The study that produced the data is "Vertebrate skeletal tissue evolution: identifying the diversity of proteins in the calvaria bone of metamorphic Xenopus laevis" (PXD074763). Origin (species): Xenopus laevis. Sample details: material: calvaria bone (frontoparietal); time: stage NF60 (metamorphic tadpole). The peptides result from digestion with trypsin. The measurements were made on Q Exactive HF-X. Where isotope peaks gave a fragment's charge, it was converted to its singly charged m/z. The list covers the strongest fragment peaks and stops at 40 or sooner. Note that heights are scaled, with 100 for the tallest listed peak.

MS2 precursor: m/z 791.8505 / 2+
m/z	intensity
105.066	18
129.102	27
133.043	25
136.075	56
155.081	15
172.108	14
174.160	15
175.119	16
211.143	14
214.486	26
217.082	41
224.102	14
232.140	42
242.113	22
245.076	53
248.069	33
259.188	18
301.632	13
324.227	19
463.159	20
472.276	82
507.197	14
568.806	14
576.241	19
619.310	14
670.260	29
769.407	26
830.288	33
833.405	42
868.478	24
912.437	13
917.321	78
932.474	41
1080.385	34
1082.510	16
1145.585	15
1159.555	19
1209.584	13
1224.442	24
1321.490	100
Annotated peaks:
* 472.276 = y4
* 619.310 = y5
* 833.405 = y7
* 932.474 = y8
* 1209.584 = y11
* 245.076 = b2
* 129.102 = y1-18
* 769.407 = y7-64
* 868.478 = y8-64
* 1145.585 = y11-64
* 217.082 = a2
* 136.075 = immonium Y
Peptide matches:
1. DEEGGYVDVM[+15.9949]PVEK [90%]
PTMs: oxidation on M10; Formula: C67H103N15O27S; Theoretical neutral mass: 1581.6869 Da; Mass error: -0.3 ppm; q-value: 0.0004